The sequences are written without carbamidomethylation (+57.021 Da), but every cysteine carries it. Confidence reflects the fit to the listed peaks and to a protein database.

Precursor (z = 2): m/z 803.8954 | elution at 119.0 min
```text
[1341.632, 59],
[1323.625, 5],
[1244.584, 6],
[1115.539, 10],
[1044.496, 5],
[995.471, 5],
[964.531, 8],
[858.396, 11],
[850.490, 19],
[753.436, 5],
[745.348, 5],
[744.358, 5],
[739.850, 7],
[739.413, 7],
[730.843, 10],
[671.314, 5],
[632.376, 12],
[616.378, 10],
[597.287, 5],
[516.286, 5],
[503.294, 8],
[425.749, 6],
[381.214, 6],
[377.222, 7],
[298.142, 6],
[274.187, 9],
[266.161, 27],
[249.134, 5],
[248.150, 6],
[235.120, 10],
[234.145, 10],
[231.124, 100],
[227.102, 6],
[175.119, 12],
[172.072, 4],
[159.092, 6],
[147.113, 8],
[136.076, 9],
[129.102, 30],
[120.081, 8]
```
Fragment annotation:
120.081,imm F
129.102,y1-H2O
147.113,y1
227.102,internal PE
234.145,y2
235.120,internal HP
248.150,b2-H2O
249.134,b2-NH3
266.161,b2
298.142,internal PEA
381.214,y3
597.287,y5
671.314,y12^2
730.843,b13^2
739.850,y13^2
744.358,y6
858.396,y7
1044.496,y9
1115.539,y10
1244.584,y11
1323.625,y12-H2O
1341.632,y12
ID: KHPEASVNFSEFSK
Estimated confidence: 0.99
Protein: High mobility group box 1b (hmgb1b, X1WFI9)
Residues: 29-42
Measured neutral mass: 1605.776 Da

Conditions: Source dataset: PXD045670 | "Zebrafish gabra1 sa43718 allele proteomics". organism=Danio rerio. Experimental condition: material: whole brain homogenate. Proteins were proteolysed with trypsin. Analysis was carried out on Q Exactive.